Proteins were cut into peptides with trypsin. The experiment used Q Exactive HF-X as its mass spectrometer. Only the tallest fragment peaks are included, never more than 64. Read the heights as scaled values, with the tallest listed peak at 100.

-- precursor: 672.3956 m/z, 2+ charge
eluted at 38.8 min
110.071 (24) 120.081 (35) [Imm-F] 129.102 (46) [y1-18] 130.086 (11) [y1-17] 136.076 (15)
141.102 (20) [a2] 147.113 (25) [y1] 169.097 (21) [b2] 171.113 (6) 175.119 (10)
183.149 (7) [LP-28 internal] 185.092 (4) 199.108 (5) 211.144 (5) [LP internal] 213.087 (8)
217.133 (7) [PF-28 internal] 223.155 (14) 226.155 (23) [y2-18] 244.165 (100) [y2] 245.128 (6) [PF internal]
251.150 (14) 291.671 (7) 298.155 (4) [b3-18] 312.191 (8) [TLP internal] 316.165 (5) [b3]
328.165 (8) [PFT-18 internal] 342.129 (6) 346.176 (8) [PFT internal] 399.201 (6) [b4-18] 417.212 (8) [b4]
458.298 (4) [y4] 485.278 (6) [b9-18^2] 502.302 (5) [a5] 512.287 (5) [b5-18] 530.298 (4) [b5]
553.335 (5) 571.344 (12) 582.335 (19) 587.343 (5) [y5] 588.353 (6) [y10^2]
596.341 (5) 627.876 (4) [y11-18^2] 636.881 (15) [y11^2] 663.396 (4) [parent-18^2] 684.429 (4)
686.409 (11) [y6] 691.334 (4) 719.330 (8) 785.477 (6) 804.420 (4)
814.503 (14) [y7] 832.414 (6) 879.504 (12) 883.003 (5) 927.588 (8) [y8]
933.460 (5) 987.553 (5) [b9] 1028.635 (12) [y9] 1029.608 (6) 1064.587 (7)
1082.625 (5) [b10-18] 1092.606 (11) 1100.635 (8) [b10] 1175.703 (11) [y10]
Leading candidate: APFTLKVETLPK
Assignment confidence: probable
Formula: C64H106N14O17; Monoisotopic mass: 1342.7860 Da; Precursor error: -7.0 ppm; Bonds covered: 11 of 11; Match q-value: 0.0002; Observed mass: 1342.777 Da; Residues whose order the peaks leave open: none